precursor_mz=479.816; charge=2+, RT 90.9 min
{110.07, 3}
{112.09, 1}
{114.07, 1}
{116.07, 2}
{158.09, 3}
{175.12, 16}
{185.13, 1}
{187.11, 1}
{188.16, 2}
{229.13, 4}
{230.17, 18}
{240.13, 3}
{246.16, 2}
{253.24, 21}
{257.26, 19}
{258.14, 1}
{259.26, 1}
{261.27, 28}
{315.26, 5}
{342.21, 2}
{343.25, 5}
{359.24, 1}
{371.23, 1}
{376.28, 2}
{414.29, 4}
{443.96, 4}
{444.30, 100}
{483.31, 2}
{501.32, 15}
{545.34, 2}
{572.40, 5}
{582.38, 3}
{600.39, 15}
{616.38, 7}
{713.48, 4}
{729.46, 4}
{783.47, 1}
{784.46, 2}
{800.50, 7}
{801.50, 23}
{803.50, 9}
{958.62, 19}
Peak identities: 175.12 -> y1, 246.16 -> y2, 359.24 -> y3, 545.34 -> y5, 616.38 -> y6, 343.25 -> b1, 414.29 -> b2, 501.32 -> b3, 600.39 -> b4, 713.48 -> b5, 158.09 -> y1-17, 229.13 -> y2-17, 342.21 -> y3-17, 483.31 -> b3-18, 582.38 -> b4-18, 315.26 -> a1, 572.40 -> a4, 958.62 -> prec, 240.13 -> int ASV-18, 258.14 -> int ASV, 371.23 -> int ASVI, 112.09 -> imm(R-17), 230.17 -> cleaved tag
Proposed peptide: (+229.16)-IASVIAR
P(correct): 0.99
Molecular formula: C40[13C]4H80N11[15N]O11
Calculated monoisotopic mass: 957.6174 Da
Share of listed intensity explained: 37%
Bond coverage: 6 of 6
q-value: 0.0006
From protein: phosphoenolpyruvate carboxykinase (GTP) (MGAL_10B018446, A0A8B6CG53)
Species: Mytilus galloprovincialis
Neutral mass: 957.617 Da

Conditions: Sample origin: Mytilus galloprovincialis. The sample: run type: fraction series; material: gills; mixed conditions: control, solvent control (acetone) and TDCPP 10 µg/L at 7 and 28 days; extract: high pH reversed-phase peptide fraction; fraction: fraction 7. The protease used was trypsin. The mass spectrometer used for acquisition was LTQ Orbitrap Elite.